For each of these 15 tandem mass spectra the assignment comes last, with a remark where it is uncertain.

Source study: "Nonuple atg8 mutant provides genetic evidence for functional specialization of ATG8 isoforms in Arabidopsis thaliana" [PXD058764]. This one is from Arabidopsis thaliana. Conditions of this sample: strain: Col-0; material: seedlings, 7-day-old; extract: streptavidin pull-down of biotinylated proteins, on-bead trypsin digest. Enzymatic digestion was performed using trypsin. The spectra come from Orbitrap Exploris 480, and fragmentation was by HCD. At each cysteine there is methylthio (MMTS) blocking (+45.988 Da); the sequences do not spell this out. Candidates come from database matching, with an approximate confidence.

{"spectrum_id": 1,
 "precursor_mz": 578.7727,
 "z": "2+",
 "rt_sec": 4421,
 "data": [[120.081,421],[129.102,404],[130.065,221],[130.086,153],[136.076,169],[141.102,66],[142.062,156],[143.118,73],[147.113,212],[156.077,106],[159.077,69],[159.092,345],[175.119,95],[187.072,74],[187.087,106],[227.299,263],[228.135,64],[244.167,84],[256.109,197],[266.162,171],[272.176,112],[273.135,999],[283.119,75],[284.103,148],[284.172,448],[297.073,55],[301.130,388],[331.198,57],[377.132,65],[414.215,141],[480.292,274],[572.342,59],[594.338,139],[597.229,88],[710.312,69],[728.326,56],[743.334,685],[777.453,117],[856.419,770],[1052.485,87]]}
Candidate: NWICNPVHK
Estimated confidence: very high
Theoretical neutral mass: 1155.5318 Da
Precursor error: -0.8 ppm
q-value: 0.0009
Marked peaks:
147.113: y1
284.172: y2
480.292: y4
594.338: y5
743.334: y6
856.419: y7
301.130: b2
414.215: b3
129.102: y1-H2O
130.086: y1-NH3
266.162: y2-H2O
283.119: b2-H2O
284.103: b2-NH3
273.135: a2
377.132: int(ICN)
159.092: immonium W

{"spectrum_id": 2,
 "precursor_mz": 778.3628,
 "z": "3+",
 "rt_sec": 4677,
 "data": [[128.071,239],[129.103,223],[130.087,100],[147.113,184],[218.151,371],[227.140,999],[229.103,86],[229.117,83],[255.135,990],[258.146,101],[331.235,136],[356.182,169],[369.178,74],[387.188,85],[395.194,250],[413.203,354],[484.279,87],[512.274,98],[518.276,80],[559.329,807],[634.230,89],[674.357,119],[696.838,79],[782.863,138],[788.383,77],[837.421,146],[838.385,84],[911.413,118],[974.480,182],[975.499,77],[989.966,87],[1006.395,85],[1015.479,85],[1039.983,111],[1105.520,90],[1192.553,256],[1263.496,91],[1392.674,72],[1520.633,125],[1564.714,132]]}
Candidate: [+26.0157]-VETGVEQGDTVSMHYDPMIAK
Estimated confidence: high
Theoretical neutral mass: 2332.0715 Da
Precursor error: -2.1 ppm
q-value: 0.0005
Marked peaks:
147.113: y1
218.151: y2
331.235: y3
559.329: y5
674.357: y6
837.421: y7
974.480: y8
1105.520: y9
1192.553: y10
1392.674: y12
696.838: y12^2
1564.714: y14
782.863: y14^2
911.413: y16^2
1039.983: y19^2
255.135: b2
356.182: b3
413.203: b4
512.274: b5
129.103: y1-H2O
130.087: y1-NH3
838.385: y15-NH3^2
395.194: b4-H2O
227.140: a2
484.279: a5
229.103: int(PM)
229.117: int(VE)
258.146: int(TGV)
387.188: int(ETGV)

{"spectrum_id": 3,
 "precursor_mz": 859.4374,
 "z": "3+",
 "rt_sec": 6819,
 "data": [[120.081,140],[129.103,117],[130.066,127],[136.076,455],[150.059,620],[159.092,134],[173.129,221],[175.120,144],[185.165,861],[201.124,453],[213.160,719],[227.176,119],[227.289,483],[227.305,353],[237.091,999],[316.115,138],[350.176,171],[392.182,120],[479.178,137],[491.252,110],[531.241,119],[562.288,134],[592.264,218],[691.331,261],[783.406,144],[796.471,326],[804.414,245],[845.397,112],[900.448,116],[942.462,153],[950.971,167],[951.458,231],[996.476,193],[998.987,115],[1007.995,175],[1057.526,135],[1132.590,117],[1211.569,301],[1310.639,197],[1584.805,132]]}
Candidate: VLYDAEISQIHQSVTDTNVILSM
Estimated confidence: very high
Theoretical neutral mass: 2575.2840 Da
Precursor error: +2.5 ppm
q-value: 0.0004
Marked peaks:
150.059: y1
237.091: y2
350.176: y3
213.160: b2
491.252: b4
562.288: b5
691.331: b6
804.414: b7
1132.590: b10
900.448: b16^2
950.971: b17^2
1007.995: b18^2
1057.526: b19^2
783.406: b14-H2O^2
942.462: b17-NH3^2
998.987: b18-H2O^2
185.165: a2
173.129: int(IS-CO)
201.124: int(IS)
227.176: int(IL)
316.115: int(DAE)
392.182: int(LYD)
479.178: int(YDAE)
136.076: immonium Y

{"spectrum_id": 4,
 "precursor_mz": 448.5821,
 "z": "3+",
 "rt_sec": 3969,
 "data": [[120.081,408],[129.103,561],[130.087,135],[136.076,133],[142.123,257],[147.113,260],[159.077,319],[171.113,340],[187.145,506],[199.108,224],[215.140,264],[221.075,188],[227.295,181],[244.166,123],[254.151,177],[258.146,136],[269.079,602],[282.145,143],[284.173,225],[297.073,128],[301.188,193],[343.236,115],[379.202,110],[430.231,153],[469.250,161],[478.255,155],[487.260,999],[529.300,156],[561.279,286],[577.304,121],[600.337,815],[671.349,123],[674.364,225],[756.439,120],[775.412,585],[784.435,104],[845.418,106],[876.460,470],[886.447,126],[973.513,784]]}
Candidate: ITGVPTTINYHK
Estimated confidence: very high
Theoretical neutral mass: 1342.7245 Da
Precursor error: -0.0 ppm
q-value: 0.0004
Marked peaks:
147.113: y1
284.173: y2
561.279: y4
674.364: y5
775.412: y6
876.460: y7
973.513: y8
487.260: y8^2
215.140: b2
129.103: y1-H2O
130.087: y1-NH3
379.202: y6-H2O^2
478.255: y8-H2O^2
254.151: b3-H2O
187.145: a2
244.166: a3
159.077: int(TG)
171.113: int(PT-CO)
199.108: int(PT)
258.146: int(TGV)
430.231: int(TTIN)
136.076: immonium Y

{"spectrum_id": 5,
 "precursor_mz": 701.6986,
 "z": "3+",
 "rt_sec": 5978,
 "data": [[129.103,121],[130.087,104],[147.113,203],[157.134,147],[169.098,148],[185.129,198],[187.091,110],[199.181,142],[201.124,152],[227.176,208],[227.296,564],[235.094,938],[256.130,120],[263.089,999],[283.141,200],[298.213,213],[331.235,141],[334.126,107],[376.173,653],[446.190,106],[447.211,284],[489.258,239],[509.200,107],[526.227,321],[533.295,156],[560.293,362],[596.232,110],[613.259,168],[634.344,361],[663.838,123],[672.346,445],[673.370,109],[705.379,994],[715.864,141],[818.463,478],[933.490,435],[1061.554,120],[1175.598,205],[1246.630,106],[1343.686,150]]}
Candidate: CIILAISPANQDLATSDAIK
Estimated confidence: low
Competing matches: CIILAISPANQDIATSDAIK, low
Leucine and isoleucine cannot be told apart here.
Marked peaks for the leading candidate:
147.113: y1
331.235: y3
533.295: y5
634.344: y6
705.379: y7
818.463: y8
933.490: y9
1061.554: y10
1175.598: y11
1246.630: y12
1343.686: y13
672.346: y13^2
715.864: y14^2
263.089: b2
376.173: b3
489.258: b4
560.293: b5
129.103: y1-H2O
130.087: y1-NH3
663.838: y13-NH3^2
235.094: a2
157.134: int(LA-CO)
169.098: int(PA)
185.129: int(LA)
199.181: int(II-CO)
201.124: int(IS)
227.176: int(II)
256.130: int(SPA)
283.141: int(PAN)
298.213: int(ILA)
526.227: int(PANQD)

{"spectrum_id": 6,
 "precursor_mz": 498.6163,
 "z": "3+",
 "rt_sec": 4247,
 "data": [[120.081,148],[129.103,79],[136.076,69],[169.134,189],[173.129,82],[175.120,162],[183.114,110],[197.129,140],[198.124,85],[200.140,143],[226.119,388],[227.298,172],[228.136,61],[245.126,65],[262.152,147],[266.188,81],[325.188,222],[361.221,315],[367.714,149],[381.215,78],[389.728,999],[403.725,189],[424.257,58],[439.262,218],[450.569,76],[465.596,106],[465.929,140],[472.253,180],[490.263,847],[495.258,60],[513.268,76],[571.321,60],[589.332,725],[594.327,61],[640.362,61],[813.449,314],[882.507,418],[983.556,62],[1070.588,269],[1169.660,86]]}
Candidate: VPQVSTPT[-18.0106]LVEVSR
Estimated confidence: high
Theoretical neutral mass: 1492.8249 Da
Precursor error: +1.4 ppm
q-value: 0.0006
Marked peaks:
175.120: y1
262.152: y2
361.221: y3
490.263: y4
589.332: y5
882.507: y8
983.556: y9
1070.588: y10
1169.660: y11
465.596: y13^3
197.129: b2
325.188: b3
424.257: b4
245.126: y2-NH3
472.253: y4-H2O
571.321: y5-H2O
640.362: y12-H2O^2
594.327: b6-H2O
169.134: a2
198.124: int(PQ-CO)
200.140: int(QV-CO)
226.119: int(PQ)
228.136: int(QV)
513.268: int(PQVST)
465.929: y13^3 iso1

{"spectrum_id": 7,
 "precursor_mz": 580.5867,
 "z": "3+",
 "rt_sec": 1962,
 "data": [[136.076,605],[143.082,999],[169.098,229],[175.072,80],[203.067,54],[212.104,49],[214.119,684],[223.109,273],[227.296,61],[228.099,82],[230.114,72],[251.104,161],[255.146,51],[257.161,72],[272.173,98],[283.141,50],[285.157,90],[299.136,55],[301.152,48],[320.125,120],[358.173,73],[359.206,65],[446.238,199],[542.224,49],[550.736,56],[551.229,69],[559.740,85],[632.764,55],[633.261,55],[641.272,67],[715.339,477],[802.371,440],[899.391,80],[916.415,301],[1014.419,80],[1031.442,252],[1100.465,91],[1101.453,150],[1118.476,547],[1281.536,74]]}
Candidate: AAAASSYSDNSGT[-18.0106]ESSPR
Estimated confidence: low
Competing matches: AAAASSYSDNSGTE[-18.0106]SSPR, very low
Localization is not certain.
Marked peaks for the leading candidate:
272.173: y2
359.206: y3
446.238: y4
715.339: y7
358.173: y7^2
802.371: y8
916.415: y9
1031.442: y10
1118.476: y11
559.740: y11^2
1281.536: y12
641.272: y12^2
143.082: b2
214.119: b3
285.157: b4
255.146: y2-NH3
899.391: y9-NH3
1014.419: y10-NH3
1100.465: y11-H2O
1101.453: y11-NH3
550.736: y11-H2O^2
551.229: y11-NH3^2
632.764: y12-NH3^2
257.161: a4
175.072: int(SS)
203.067: int(SD)
212.104: int(AAS-H2O)
223.109: int(SY-CO)
228.099: int(SGT[-18.0106])
230.114: int(AAS)
251.104: int(SY)
301.152: int(AAAS)
136.076: immonium Y
633.261: y12-NH3^2 iso1

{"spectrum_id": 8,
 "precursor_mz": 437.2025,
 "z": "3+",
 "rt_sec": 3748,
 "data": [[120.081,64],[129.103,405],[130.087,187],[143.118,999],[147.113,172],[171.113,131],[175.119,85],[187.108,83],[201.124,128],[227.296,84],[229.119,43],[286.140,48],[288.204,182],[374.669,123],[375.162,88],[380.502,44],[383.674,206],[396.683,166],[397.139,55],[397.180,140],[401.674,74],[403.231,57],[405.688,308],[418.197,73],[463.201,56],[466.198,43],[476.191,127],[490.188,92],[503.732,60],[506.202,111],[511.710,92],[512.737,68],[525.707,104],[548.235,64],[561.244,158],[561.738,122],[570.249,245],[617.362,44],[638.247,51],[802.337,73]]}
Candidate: GLDVDPTNEALK with a calcium ion in place of two protons (+37.947 Da); the site is not settled
Estimated confidence: low
Marked peaks:
147.113: y1
405.688: y7^2
463.201: y8^2
512.737: y9^2
570.249: y10^2
380.502: y10^3
418.197: y11^3
171.113: b2
286.140: b3
129.103: y1-H2O
130.087: y1-NH3
396.683: y7-H2O^2
503.732: y9-H2O^2
561.244: y10-H2O^2
561.738: y10-NH3^2
143.118: a2
201.124: int(LD-CO)
229.119: int(LD)

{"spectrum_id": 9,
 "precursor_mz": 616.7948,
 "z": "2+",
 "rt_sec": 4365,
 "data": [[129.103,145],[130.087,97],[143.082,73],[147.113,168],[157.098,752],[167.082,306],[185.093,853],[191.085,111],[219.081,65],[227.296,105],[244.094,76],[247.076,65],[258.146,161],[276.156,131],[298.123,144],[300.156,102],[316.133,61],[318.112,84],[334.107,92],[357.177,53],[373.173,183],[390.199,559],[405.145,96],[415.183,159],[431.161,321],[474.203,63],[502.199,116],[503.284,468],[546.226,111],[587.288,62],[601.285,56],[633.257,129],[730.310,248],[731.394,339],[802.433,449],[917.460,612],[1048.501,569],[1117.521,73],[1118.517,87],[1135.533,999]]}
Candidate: PSMDALDINEK
Estimated confidence: very high
Theoretical neutral mass: 1231.5755 Da
Precursor error: -0.3 ppm
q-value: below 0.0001
Marked peaks:
147.113: y1
276.156: y2
390.199: y3
503.284: y4
731.394: y6
802.433: y7
917.460: y8
1048.501: y9
1135.533: y10
185.093: b2
316.133: b3
431.161: b4
502.199: b5
730.310: b7
129.103: y1-H2O
130.087: y1-NH3
258.146: y2-H2O
373.173: y3-NH3
601.285: y5-NH3
1117.521: y10-H2O
167.082: b2-H2O
298.123: b3-H2O
157.098: a2
474.203: a5
191.085: int(SM-CO)
219.081: int(SM)
244.094: int(NE)
247.076: int(MD)
300.156: int(DAL)
318.112: int(MDA)
334.107: int(SMD)
357.177: int(INE)
405.145: int(SMDA)
415.183: int(DALD)
1118.517: y10-H2O iso1

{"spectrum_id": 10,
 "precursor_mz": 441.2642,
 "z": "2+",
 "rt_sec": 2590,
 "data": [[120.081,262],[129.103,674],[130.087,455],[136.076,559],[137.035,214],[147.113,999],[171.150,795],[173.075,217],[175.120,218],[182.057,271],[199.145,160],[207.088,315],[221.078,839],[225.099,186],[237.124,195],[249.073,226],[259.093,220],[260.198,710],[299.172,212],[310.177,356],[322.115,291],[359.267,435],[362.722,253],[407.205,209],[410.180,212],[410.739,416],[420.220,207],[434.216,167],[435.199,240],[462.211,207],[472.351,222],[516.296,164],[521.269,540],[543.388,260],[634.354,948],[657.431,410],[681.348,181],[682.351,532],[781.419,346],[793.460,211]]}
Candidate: AH[+15.9949]NALVLK
Estimated confidence: moderate
Marked peaks:
147.113: y1
260.198: y2
359.267: y3
472.351: y4
543.388: y5
657.431: y6
225.099: b2
410.180: b4
129.103: y1-H2O
130.087: y1-NH3
793.460: y7-NH3
207.088: b2-H2O
322.115: b3-NH3
299.172: int(NAL)

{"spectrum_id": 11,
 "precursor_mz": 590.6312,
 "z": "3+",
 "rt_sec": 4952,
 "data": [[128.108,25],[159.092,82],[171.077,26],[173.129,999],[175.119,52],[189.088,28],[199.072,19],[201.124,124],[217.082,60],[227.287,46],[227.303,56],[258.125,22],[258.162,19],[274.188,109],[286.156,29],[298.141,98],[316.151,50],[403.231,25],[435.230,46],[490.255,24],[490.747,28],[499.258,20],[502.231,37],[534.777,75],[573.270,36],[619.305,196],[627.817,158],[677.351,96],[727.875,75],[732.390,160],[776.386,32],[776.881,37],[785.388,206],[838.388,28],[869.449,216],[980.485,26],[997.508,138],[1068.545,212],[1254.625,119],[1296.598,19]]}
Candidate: SLN[+0.9840]TVWAQHLSEEVR
Estimated confidence: very high
Theoretical neutral mass: 1768.8744 Da
Precursor error: -1.5 ppm
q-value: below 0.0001
Marked peaks:
175.119: y1
274.188: y2
403.231: y3
619.305: y5
732.390: y6
869.449: y7
435.230: y7^2
997.508: y8
499.258: y8^2
1068.545: y9
534.777: y9^2
1254.625: y10
627.817: y10^2
677.351: y11^2
727.875: y12^2
785.388: y13^2
201.124: b2
316.151: b3
258.125: y4-NH3^2
980.485: y8-NH3
490.255: y8-H2O^2
490.747: y8-NH3^2
776.386: y13-H2O^2
776.881: y13-NH3^2
298.141: b3-H2O
173.129: a2
189.088: int(N[+0.9840]T-CO)
199.072: int(N[+0.9840]T-H2O)
217.082: int(N[+0.9840]T)
258.162: int(VW-CO)
286.156: int(VW)
502.231: int(N[+0.9840]TVW)
159.092: immonium W

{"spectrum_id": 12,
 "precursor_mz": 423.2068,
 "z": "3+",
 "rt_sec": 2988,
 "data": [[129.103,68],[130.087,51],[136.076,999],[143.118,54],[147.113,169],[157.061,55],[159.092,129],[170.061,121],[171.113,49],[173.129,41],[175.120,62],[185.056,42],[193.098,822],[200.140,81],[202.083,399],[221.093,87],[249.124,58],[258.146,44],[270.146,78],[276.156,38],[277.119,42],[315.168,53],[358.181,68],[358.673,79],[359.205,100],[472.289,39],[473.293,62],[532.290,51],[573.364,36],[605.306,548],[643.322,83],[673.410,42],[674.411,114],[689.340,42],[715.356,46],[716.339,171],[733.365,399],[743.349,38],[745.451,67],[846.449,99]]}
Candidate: GYSNIQYT[-18.0106]PSR
Estimated confidence: high
Theoretical neutral mass: 1266.5993 Da
Precursor error: -0.6 ppm
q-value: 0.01
Marked peaks:
175.120: y1
359.205: y3
605.306: y5
733.365: y6
846.449: y7
221.093: b2
715.356: y6-H2O
716.339: y6-NH3
358.181: y6-H2O^2
358.673: y6-NH3^2
193.098: a2
202.083: int(SN)
315.168: int(SNI)
136.076: immonium Y

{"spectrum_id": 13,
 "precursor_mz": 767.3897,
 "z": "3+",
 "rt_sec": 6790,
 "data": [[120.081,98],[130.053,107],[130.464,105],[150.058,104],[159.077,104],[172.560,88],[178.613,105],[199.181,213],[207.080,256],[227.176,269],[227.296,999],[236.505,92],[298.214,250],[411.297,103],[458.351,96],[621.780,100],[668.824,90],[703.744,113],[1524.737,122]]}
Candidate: LIALLANGEFHSGEQLGETLGM
Estimated confidence: low
Marked peaks:
150.058: y1
207.080: y2
227.176: b2
298.214: b3
411.297: b4
199.181: a2
120.081: immonium F

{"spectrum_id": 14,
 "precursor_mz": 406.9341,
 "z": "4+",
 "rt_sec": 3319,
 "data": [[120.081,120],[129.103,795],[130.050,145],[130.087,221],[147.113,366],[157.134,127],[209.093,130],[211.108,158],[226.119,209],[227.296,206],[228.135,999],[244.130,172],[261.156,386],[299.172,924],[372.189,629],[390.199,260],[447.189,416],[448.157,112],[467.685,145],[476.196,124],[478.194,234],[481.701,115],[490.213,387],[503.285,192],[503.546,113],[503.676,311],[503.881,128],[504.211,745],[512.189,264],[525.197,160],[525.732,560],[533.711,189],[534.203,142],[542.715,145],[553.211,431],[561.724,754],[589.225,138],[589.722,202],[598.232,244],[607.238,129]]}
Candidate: VQALEEANNDLENK + a calcium ion in place of two protons (+37.947 Da) (site open)
Estimated confidence: high
Marked peaks:
147.113: y1
261.156: y2
390.199: y3
503.285: y4
542.715: y9^2
607.238: y10^2
228.135: b2
299.172: b3
129.103: y1-H2O
130.087: y1-NH3
244.130: y2-NH3
372.189: y3-H2O
533.711: y9-H2O^2
534.203: y9-NH3^2
598.232: y10-H2O^2
211.108: b2-NH3

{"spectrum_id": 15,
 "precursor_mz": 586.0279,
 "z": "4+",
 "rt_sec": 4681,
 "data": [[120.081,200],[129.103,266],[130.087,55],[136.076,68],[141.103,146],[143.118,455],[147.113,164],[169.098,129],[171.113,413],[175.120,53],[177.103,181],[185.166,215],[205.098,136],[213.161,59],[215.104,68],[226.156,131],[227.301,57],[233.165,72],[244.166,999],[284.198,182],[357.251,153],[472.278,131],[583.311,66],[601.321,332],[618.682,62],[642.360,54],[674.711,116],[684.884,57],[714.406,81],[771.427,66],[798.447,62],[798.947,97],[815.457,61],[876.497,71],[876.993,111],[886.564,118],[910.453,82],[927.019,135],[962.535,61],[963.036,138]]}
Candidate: LGLVDDEDTKTEGETIEDLPK with an aluminium ion in place of three protons (+23.958 Da); the site is not settled
Estimated confidence: low
Marked peaks:
147.113: y1
244.166: y2
357.251: y3
472.278: y4
601.321: y5
714.406: y6
815.457: y7
171.113: b2
284.198: b3
129.103: y1-H2O
130.087: y1-NH3
226.156: y2-H2O
583.311: y5-H2O
143.118: a2
185.166: int(LV-CO)
213.161: int(LV)